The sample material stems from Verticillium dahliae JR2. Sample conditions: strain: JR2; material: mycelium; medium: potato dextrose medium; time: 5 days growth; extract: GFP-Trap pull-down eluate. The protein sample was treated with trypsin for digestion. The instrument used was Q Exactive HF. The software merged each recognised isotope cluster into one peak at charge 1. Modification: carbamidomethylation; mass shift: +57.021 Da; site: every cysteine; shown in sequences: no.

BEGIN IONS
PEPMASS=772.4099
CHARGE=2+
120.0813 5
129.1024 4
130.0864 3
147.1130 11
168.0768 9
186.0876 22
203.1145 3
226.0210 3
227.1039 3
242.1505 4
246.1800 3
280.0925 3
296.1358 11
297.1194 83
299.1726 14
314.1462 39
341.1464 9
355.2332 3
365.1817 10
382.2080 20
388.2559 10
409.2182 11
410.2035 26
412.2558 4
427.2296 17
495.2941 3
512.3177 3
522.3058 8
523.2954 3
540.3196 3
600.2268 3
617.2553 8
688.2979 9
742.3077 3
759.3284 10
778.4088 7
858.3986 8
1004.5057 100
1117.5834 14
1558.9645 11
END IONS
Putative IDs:
1) QGQLLPENFEAAVK	very strong, 99%
Formula: C69H110N18O22
Theoretical neutral mass: 1542.8042 Da
Mass error: +0.7 ppm
Explained intensity: 85%
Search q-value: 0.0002
Residues whose order the peaks leave open: Q1-G2, P6-E7, N8-E10
Marked peaks: 1004.51 (y9) | 297.12 (b3-NH3) | 314.15 (b3) | 410.20 (b4-NH3) | 186.09 (b2) | 427.23 (b4) | 299.17 (int GQL) | 1117.58 (y10) | 296.14 (b3-H2O) | 147.11 (y1) | 409.22 (b4-H2O) | 388.26 (y4) | 168.08 (b2-H2O) | 688.30 (int PENFEA) | 341.15 (int PEN) | 617.26 (int PENFE) | 522.31 (b5-H2O) | 778.41 (y7) | 120.08 (imm. F) | 242.15 (int QL) | 412.26 (int GQLL) | 129.10 (y1-H2O) | 130.09 (y1-NH3) | 227.10 (int PE) | 246.18 (y2) | 355.23 (int QLL) | 512.32 (a5) | 540.32 (b5)